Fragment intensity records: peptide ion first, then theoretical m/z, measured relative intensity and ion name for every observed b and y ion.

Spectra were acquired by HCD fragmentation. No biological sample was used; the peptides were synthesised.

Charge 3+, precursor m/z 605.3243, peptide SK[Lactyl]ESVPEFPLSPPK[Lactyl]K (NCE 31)
147.113	13% [y(1)]
209.103	1% [b(3)++]
288.155	6% [b(2)]
314.687	1% [y(5)++]
347.229	7% [y(2)]
371.229	1% [y(6)++]
415.201	1% [b(7)++]
417.198	7% [b(3)]
419.755	16% [y(7)++]
444.282	10% [y(3)]
493.289	27% [y(8)++]
541.334	65% [y(4)]
603.298	6% [b(5)]
606.337	100% [y(10)++]
628.366	31% [y(5)]
741.451	10% [y(6)]
829.394	2% [b(7)]
834.430	1% [b(14)++]
838.503	78% [y(7)]
976.462	1% [b(8)]
985.572	25% [y(8)]
1114.614	7% [y(9)]

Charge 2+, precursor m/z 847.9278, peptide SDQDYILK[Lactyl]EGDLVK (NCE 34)
147.113	17% [y(1)]
203.066	20% [b(2)]
246.181	11% [y(2)]
331.125	15% [b(3)]
359.265	15% [y(3)]
446.152	37% [b(4)]
474.292	7% [y(4)]
487.282	3% [y(8)++]
531.314	37% [y(5)]
609.215	21% [b(5)]
660.356	48% [y(6)]
722.299	9% [b(6)]
835.383	4% [b(7)]
860.472	65% [y(7)]
973.556	100% [y(8)]
1086.641	55% [y(9)]
1249.704	25% [y(10)]
1364.731	20% [y(11)]

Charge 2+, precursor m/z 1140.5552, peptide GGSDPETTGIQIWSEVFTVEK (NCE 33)
115.050	7% [b(2)]
147.113	31% [y(1)]
202.082	13% [b(3)]
276.155	24% [y(2)]
317.109	27% [b(4)]
375.224	27% [y(3)]
414.162	15% [b(5)]
476.271	67% [y(4)]
543.205	36% [b(6)]
623.340	100% [y(5)]
644.252	28% [b(7)]
722.408	43% [y(6)]
745.300	28% [b(8)]
802.321	28% [b(9)]
851.451	36% [y(7)]
915.405	26% [b(10)]
938.483	67% [y(8)]
982.504	14% [y(17)++]
1043.464	16% [b(11)]
1124.562	96% [y(9)]
1237.646	53% [y(10)]
1365.705	52% [y(11)]
1478.789	15% [y(12)]
1535.810	50% [y(13)]
1636.858	26% [y(14)]
1737.906	14% [y(15)]

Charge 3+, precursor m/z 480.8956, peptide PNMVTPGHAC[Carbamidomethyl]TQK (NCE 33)
138.089	1% [y(2)++]
147.113	17% [y(1)]
212.103	79% [b(2)]
275.171	5% [y(2)]
343.143	31% [b(3)]
372.677	27% [y(6)++]
376.219	8% [y(3)]
401.187	11% [y(7)++]
417.700	4% [b(8)++]
442.212	9% [b(4)]
449.714	87% [y(8)++]
453.219	2% [b(9)++]
500.237	41% [y(9)++]
533.234	4% [b(10)++]
536.250	22% [y(4)]
543.260	5% [b(5)]
549.772	3% [y(10)++]
607.287	43% [y(5)]
615.292	4% [y(11)++]
672.313	4% [y(12)++]
697.334	3% [b(7)]
744.346	18% [y(6)]
801.367	28% [y(7)]
898.420	100% [y(8)]
999.468	38% [y(9)]
1065.460	1% [b(10)]
1098.536	13% [y(10)]

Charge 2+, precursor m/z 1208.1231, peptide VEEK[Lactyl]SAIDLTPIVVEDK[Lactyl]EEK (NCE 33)
716.346	20% [b(6)]
720.341	24% [y(5)]
849.384	32% [y(6)]
944.457	15% [b(8)]
948.452	34% [y(7)]
1047.520	25% [y(8)]
1257.657	100% [y(10)]
1358.705	48% [y(11)]
1471.789	18% [y(12)]
1586.816	42% [y(13)]

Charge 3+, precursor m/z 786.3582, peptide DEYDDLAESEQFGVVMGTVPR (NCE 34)
175.119	19% [y(1)]
245.077	42% [b(2)]
272.172	33% [y(2)]
330.679	3% [y(6)++]
371.240	8% [y(3)]
408.140	9% [b(3)]
472.288	15% [y(4)]
523.167	7% [b(4)]
529.309	100% [y(5)]
638.194	11% [b(5)]
660.342	96% [y(12)++]
660.350	96% [y(6)]
751.278	11% [b(6)]
759.418	88% [y(7)]
822.315	11% [b(7)]
858.487	15% [y(8)]
915.508	67% [y(9)]
951.358	11% [b(8)]
1038.390	3% [b(9)]
1062.576	40% [y(10)]
1190.635	9% [y(11)]
1295.491	2% [b(11)]
1319.678	2% [y(12)]
1406.710	4% [y(13)]
1499.581	3% [b(13)]
1535.752	2% [y(14)]

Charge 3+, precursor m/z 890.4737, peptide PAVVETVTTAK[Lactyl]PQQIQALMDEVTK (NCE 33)
147.113	20% [y(1)]
169.097	27% [b(2)]
248.160	21% [y(2)]
268.166	45% [b(3)]
347.229	13% [y(3)]
367.234	27% [b(4)]
476.271	18% [y(4)]
496.277	30% [b(5)]
591.298	28% [y(5)]
597.324	30% [b(6)]
696.393	21% [b(7)]
702.364	4% [y(12)++]
722.339	35% [y(6)]
750.890	44% [y(13)++]
761.909	4% [b(14)++]
797.440	21% [b(8)]
835.423	37% [y(7)]
850.948	7% [y(14)++]
898.488	4% [b(9)]
906.460	57% [y(8)]
969.525	20% [b(10)]
1034.519	63% [y(9)]
1147.603	63% [y(10)]
1169.641	15% [b(11)]
1275.661	43% [y(11)]
1403.720	9% [y(12)]
1500.773	100% [y(13)]

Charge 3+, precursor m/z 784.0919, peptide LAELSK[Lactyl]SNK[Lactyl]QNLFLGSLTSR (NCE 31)
175.119	23% [y(1)]
185.128	62% [b(2)]
262.151	10% [y(2)]
314.171	60% [b(3)]
363.199	16% [y(3)]
367.214	7% [y(7)++]
427.255	18% [b(4)]
458.243	11% [b(8)++]
476.283	1% [y(4)]
514.287	4% [b(5)]
558.301	13% [b(9)++]
563.315	20% [y(5)]
620.336	100% [y(6)]
622.330	11% [b(10)++]
679.352	27% [b(11)++]
714.403	17% [b(6)]
733.420	66% [y(7)]
735.894	14% [b(12)++]
809.428	2% [b(13)++]
880.489	92% [y(8)]
993.573	15% [y(9)]
1107.616	22% [y(10)]
1235.674	23% [y(11)]
1243.653	3% [b(10)]
1357.696	3% [b(11)]
1435.790	3% [y(12)]
1470.780	3% [b(12)]

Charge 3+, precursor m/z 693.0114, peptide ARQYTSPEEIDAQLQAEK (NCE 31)
147.113	40% [y(1)]
260.137	8% [b(4)++]
347.193	28% [y(3)]
475.251	13% [y(4)]
508.275	5% [y(9)++]
572.796	25% [y(10)++]
588.335	50% [y(5)]
620.315	31% [b(5)]
645.802	2% [b(11)++]
681.320	13% [b(12)++]
707.347	100% [b(6)]
716.394	12% [y(6)]
745.350	2% [b(13)++]
787.431	20% [y(7)]
861.415	4% [y(15)++]
901.439	7% [b(16)++]
902.458	72% [y(8)]
925.444	4% [y(16)++]
933.442	33% [b(8)]
1015.542	15% [y(9)]
1062.485	66% [b(9)]
1144.584	18% [y(10)]
1175.569	2% [b(10)]
1290.596	4% [b(11)]
1361.633	3% [b(12)]

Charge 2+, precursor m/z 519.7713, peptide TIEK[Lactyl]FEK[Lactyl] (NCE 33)
215.139	22% [b(2)]
344.182	1% [b(3)]
348.177	14% [y(2)]
348.184	14% [y(4)++]
469.247	1% [y(6)++]
495.245	29% [y(3)]
544.298	1% [b(4)]
695.361	25% [y(4)]
824.404	100% [y(5)]
937.488	10% [y(6)]

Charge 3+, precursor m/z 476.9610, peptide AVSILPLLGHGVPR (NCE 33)
171.113	33% [b(2)]
175.119	15% [y(1)]
258.145	8% [b(3)]
272.172	14% [y(2)]
283.164	8% [y(5)++]
311.675	6% [y(6)++]
368.217	18% [y(7)++]
371.240	3% [y(3)]
424.759	11% [y(8)++]
428.262	21% [y(4)]
473.285	83% [y(9)++]
529.821	19% [b(11)++]
529.827	19% [y(10)++]
565.320	17% [y(5)]
622.342	55% [y(6)]
629.885	2% [y(12)++]
735.426	45% [y(7)]
848.510	21% [y(8)]
945.563	100% [y(9)]
1058.636	11% [b(11)]
1058.647	11% [y(10)]

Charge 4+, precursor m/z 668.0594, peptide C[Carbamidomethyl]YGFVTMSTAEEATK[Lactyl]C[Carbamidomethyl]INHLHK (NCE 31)
147.113	77% [y(1)]
284.172	100% [y(2)]
324.101	7% [b(2)]
324.682	4% [y(5)++]
381.123	40% [b(3)]
397.256	39% [y(3)]
528.191	8% [b(4)]
534.315	44% [y(4)]
561.298	7% [y(8)++]
647.340	11% [y(10)++]
648.358	91% [y(5)]
761.442	17% [y(6)]
862.425	6% [y(14)++]
1021.985	6% [y(17)++]
1068.458	4% [b(18)++]
1145.054	2% [y(19)++]

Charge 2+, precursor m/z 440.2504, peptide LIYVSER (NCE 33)
175.119	41% [y(1)]
227.175	12% [b(2)]
304.162	3% [y(2)]
391.194	17% [y(3)]
490.262	20% [y(4)]
653.325	100% [y(5)]
705.382	2% [b(6)]
766.409	21% [y(6)]

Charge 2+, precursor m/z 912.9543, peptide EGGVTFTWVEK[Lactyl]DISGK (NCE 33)
147.113	35% [y(1)]
187.071	7% [b(2)]
204.134	25% [y(2)]
244.093	81% [b(3)]
291.166	74% [y(3)]
343.161	23% [b(4)]
404.250	34% [y(4)]
444.209	13% [b(5)]
519.277	60% [y(5)]
591.277	10% [b(6)]
692.325	5% [b(7)]
719.393	58% [y(6)]
848.433	75% [y(15)++]
848.436	75% [y(7)]
947.504	98% [y(8)]
1133.584	87% [y(9)]
1234.631	100% [y(10)]
1381.700	45% [y(11)]
1482.747	57% [y(12)]